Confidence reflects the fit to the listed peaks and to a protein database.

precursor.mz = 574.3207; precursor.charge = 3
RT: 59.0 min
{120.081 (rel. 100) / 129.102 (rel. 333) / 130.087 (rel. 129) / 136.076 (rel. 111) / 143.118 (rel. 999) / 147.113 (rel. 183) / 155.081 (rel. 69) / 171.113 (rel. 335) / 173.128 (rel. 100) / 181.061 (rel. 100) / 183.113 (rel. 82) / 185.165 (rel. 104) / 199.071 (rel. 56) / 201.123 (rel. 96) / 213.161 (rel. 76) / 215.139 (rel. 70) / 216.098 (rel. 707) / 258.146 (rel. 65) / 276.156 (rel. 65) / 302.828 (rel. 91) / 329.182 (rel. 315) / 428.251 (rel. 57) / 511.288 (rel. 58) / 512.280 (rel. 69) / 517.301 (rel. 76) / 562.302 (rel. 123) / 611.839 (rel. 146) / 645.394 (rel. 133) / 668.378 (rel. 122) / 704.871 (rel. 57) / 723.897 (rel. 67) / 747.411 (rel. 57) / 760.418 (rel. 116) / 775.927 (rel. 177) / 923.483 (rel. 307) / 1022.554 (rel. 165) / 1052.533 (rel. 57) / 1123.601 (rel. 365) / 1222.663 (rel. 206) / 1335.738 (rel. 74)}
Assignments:
y1-18 129.102
y1-17 130.087
immonium Y 136.076
a2 143.118
y1 147.113
b2 171.113
int VT-28 173.128
int VT-18 183.113
int IV-28 185.165
int VT 201.123
int IV 213.161
int SQ 216.098
b3 258.146
y2 276.156
int SQI 329.182
int VSQI 428.251
y4 517.301
y9(2+) 562.302
y10(2+) 611.839
y5 645.394
y11(2+) 668.378
y12-17(2+) 723.897
y6 760.418
y13(2+) 775.927
y7 923.483
y8 1022.554
y9 1123.601
y10 1222.663
y11 1335.738
Plausible peptides:
#1 AVSQIVTVYDKLQEK [99%]
Intensity explained: 88%
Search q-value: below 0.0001
Protein: E3 ubiquitin-protein ligase BRE1A (Rnf20, Q5DTM8)
Neutral mass: 1719.940 Da
Residues whose order the peaks leave open: A1-V2, L12-Q13

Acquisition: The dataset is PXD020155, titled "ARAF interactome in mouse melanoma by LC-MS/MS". Material from Mus musculus was analysed. Sample conditions: strain: NRAS-mutated mouse melanoma cells; material: cultured melanoma cells; medium: HAM F-12 with 10% fetal bovine serum; extract: anti-ARAF immunoprecipitation, on-bead tryptic digest. Proteins were cut into peptides with trypsin. Data were collected with HCD fragmentation on Q Exactive HF-X.